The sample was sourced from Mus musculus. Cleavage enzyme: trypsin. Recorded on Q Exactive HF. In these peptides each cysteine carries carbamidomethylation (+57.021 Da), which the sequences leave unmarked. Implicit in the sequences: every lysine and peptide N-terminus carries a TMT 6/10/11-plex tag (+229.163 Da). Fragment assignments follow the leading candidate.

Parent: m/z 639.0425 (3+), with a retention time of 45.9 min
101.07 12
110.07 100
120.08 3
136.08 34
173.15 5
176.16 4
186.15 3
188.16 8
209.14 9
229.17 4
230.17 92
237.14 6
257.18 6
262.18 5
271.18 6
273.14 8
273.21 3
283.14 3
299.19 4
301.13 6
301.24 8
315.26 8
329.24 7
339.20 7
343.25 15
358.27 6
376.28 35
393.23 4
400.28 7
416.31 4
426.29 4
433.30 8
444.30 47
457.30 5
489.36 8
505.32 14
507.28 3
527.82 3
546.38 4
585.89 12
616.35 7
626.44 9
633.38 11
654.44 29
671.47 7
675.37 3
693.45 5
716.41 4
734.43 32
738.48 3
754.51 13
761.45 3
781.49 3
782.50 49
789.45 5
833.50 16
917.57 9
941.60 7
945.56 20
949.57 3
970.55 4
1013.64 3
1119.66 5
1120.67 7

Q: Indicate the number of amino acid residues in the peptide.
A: 12 residues long.

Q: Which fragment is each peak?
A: 101.07 = Q immonium, 110.07 = H immonium, 136.08 = Y immonium, 209.14 = HV-CO internal, 230.17 = intact tag, 237.14 = HV internal, 273.14 = YH-CO internal, 301.13 = YH internal, 315.26 = a1, 339.20 = PLQ internal, 343.25 = b1, 358.27 = y1-H2O, 376.28 = y1, 416.31 = a2, 426.29 = b2-H2O, 444.30 = b2, 505.32 = y2, 616.35 = y3-NH3, 626.44 = a4, 633.38 = y3, 654.44 = b4, 716.41 = y4-H2O, 734.43 = y4, 754.51 = a5, 782.50 = b5, 833.50 = y5, 917.57 = a6, 945.56 = b6, 970.55 = y6

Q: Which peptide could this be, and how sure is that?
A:
* LTPLQYHVTQEK | very strong

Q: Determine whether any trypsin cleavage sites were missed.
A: No missed sites.

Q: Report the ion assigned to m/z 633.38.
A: That's y3 at m/z 633.38, in other words the last 3 residues (QEK), charge 1+.

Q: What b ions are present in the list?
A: b1, b2, b4, b5 and b6.

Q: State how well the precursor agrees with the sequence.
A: Since the calculated m/z is 639.0400, the error works out to +4.0 ppm.